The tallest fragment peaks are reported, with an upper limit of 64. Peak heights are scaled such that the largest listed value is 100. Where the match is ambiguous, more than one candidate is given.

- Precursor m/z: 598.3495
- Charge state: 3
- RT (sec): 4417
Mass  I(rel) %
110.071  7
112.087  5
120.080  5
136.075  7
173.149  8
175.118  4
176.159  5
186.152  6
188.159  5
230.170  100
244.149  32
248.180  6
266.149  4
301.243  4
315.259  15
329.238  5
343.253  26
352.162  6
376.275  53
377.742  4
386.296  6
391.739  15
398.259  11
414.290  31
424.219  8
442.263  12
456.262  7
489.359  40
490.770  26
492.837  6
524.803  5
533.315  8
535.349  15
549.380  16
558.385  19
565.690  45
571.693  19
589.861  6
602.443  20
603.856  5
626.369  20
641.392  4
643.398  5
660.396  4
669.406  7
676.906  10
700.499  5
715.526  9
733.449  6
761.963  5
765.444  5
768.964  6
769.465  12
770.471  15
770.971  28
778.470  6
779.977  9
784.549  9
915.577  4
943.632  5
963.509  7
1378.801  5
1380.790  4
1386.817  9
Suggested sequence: [TMT6plex]-LAPDRES[Phospho]LLLK[TMT6plex]
P(correct): 99%
Mods: a TMT 6/10/11-plex tag on the N-terminus, phosphorylation on S7 and a TMT 6/10/11-plex tag on K11; Elemental formula: C72[13C]8H140N17[15N]2O24P; Theoretical neutral mass: 1792.0265 Da; Intensity explained: 57%; From protein: Rho GTPase-activating protein 5 (ARHGAP5, Q13017); Residues: 534-544; Organism: Homo sapiens; Precursor neutral mass: 1792.027 Da; Residues whose order the peaks leave open: P3-D4
Marked peaks:
- imm. R-NH3, 112.087
- whole tag, 230.170
- a1, 315.259
- b1, 343.253
- y1, 376.275
- a2, 386.296
- b5 2+, 391.739
- b2, 414.290
- b6 2+, 456.262
- y2, 489.359
- b7-H3PO4 2+, 490.770
- y7-H3PO4 2+, 535.349
- precursor-H3PO4 3+, 565.690
- y3, 602.443
- b9-H3PO4 2+, 603.856
- b4, 626.369
- y9-H3PO4 2+, 641.392
- b10-H3PO4 2+, 660.396
- y10-H3PO4 2+, 676.906
- y4, 715.526
- b5-NH3, 765.444
- y5-H3PO4, 784.549

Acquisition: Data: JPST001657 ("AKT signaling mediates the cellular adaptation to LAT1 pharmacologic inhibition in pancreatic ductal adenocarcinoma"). The analysed material came from Homo sapiens. Enzyme used for proteolysis: trypsin. Instrument: Q Exactive.